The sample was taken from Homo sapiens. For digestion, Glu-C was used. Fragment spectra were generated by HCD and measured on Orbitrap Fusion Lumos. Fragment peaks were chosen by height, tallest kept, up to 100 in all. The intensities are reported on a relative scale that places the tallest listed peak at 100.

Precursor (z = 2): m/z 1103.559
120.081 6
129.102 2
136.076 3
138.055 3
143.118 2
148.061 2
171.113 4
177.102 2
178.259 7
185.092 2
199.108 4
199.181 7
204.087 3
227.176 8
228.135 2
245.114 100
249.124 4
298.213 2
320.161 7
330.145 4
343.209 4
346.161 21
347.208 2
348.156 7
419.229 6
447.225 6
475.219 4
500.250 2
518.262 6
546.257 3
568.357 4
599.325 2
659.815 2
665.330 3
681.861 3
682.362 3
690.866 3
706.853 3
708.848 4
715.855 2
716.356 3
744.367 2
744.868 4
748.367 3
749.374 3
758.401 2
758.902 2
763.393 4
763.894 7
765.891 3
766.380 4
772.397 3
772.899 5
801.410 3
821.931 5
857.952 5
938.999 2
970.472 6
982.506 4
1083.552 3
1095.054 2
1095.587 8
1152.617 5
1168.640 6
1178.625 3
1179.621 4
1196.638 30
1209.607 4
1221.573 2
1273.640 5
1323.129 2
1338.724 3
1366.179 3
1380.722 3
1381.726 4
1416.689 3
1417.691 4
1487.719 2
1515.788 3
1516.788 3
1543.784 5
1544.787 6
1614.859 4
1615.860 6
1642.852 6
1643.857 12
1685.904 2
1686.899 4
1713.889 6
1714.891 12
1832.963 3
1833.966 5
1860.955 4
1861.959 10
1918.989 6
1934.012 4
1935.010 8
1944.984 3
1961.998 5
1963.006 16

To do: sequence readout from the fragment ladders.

Since the precursor at m/z 1103.559 has charge 2+, its neutral mass is 2205.103 Da.

Reading the y ions from the C-terminus, with water plus a proton (19.018) as the start:
y1 148.061: +129.043 = E
y2 245.114: +97.053 = P
y3 346.161: +101.047 = T
Gap between the last y ion and the whole peptide (MH+): 1859.95 = residues not identified by this step

b ladder, read from the N-terminal end, beginning with a proton (1.007):
b2 227.176: +226.169 = tentatively L/I + L/I
b3 298.213: +71.037 = A
b? 982.506: +684.293 = residues not identified by this step
b? 1095.587: +113.081 = L/I
b? 1196.638: +101.051 = T
b? 1380.722: +184.084 = perhaps P + S (order unknown)
b? 1543.784: +163.062 = Y
b? 1642.852: +99.068 = V
b? 1713.889: +71.037 = A
b? 1860.955: +147.066 = F
b? 1961.998: +101.043 = T
End of the b ladder to MH+ - H2O: 226.10 = perhaps E + P (order unknown)

Reading, N- to C-terminus: [226.169]A[684.293]LT[184.084]YVAFTPE (unresolved stretches are given as masses). I and L are not distinguished.

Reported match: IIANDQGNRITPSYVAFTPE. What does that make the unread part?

II accounts for the 226.169 gap (calc. 226.168).
NDQGNR accounts for the 684.293 gap (calc. 684.294).
PS accounts for the 184.084 gap (calc. 184.085).
The whole peptide comes to 2205.107 Da, against 2205.103 measured.

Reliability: 98%
Peak assignments: y1 = 148.061; y2 = 245.114; y3 = 346.161; b2 = 227.176; b3 = 298.213; b9 = 982.506; b10 = 1095.587; b11 = 1196.638; b13 = 1380.722; b13²⁺ = 690.866; b14 = 1543.784; b14²⁺ = 772.397; b15 = 1642.852; b15²⁺ = 821.931; b16 = 1713.889; b17 = 1860.955; b18 = 1961.998; y4-H2O = 475.219; y5-H2O = 546.257; b11-H2O = 1178.625; b11-NH3 = 1179.621; b13-H2O²⁺ = 681.861; b14-H2O²⁺ = 763.393; b18-NH3 = 1944.984; a2 = 199.181; a11 = 1168.640; a14 = 1515.788; a15 = 1614.859; a16 = 1685.904; a17 = 1832.963; a18 = 1934.012; parent-NH3²⁺ = 1095.054; internal VA-CO = 143.118; internal VA = 171.113; internal PS = 185.092; internal TP = 199.108; internal FT = 249.124; internal AFT = 320.161; internal PSY-H2O = 330.145; internal PSY = 348.156; internal VAFT = 419.229; internal PSYV = 447.225; internal PSYVA = 518.262; internal PSYVAF = 665.330; F immonium = 120.081; Y immonium = 136.076; b13-H2O²⁺ M+1 = 682.362; b14-H2O²⁺ M+1 = 763.894; b14²⁺ M+1 = 772.899; b13 M+1 = 1381.726; a14 M+1 = 1516.788; b14 M+1 = 1544.787; a15 M+1 = 1615.860; a16 M+1 = 1686.899; a17 M+1 = 1833.966; a18 M+1 = 1935.010